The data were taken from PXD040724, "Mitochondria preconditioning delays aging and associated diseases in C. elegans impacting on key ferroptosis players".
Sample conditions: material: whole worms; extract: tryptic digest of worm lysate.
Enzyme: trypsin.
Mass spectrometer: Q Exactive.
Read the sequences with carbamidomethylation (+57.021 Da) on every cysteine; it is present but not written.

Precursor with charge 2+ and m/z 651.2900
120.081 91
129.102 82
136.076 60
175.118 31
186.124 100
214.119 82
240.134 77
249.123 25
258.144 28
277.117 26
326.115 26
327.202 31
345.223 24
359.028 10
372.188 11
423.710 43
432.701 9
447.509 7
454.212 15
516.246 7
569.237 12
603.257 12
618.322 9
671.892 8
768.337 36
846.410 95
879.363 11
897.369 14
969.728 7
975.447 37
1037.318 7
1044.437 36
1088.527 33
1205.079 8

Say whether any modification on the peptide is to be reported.
No modifications to list.

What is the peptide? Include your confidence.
{"ASVFEAQDKCF": "fairly confident"}

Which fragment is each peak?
{"imm F": 120.081, "b3-H2O": 240.134, "b3": 258.144, "y2": 326.115, "int QDK": 372.188, "y3": 454.212, "b5-H2O": 516.246, "y4": 569.237, "y6": 768.337, "y7-H2O": 879.363, "y7": 897.369, "y8": 1044.437}

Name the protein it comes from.
Peptidase S1 domain-containing protein (try-14, Q9GPA1), residues 269 to 279.

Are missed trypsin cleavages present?
The sequence shows 1: after K9.